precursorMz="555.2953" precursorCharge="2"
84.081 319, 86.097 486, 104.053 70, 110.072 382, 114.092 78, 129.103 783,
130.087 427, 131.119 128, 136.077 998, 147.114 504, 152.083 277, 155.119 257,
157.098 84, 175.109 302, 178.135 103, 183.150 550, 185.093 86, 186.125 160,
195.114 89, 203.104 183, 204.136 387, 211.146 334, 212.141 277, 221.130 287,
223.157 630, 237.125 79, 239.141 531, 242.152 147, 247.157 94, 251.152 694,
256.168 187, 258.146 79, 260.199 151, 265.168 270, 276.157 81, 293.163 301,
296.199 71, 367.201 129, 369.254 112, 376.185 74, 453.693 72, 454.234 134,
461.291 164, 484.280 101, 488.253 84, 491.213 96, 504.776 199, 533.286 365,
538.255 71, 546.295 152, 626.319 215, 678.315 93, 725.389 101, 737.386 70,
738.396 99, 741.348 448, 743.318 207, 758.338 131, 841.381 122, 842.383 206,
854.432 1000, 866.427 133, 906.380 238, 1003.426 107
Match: [Delta:H(2)C(2)]-TKLDATSYGK
Probability correct: 85%
Modifications: an acetaldehyde adduct on the N-terminus
Theoretical neutral mass: 1108.5764 Da
Bonds covered: 7 of 9
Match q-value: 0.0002
Order not shown by the fragments: T1-K2, A5-T6
What each peak is: 84.081 = imm K-NH3, 86.097 = imm L/I, 129.103 = y1-H2O, 130.087 = y1-NH3, 136.077 = imm Y, 147.114 = y1, 186.125 = y2-H2O, 204.136 = y2, 239.141 = b2-NH3, 256.168 = b2, 367.201 = y3, 369.254 = b3, 454.234 = y4, 484.280 = b4, 538.255 = y5-NH3, 546.295 = precursor-H2O^2, 626.319 = y6, 725.389 = b7-H2O, 741.348 = y7, 854.432 = y8

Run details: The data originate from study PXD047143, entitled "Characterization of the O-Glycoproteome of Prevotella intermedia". The specimen is from Prevotella intermedia ATCC 25611 = DSM 20706. Sample details: strain: ATCC 25611. Digestion of the proteins employed trypsin. Acquired on Orbitrap Fusion Lumos.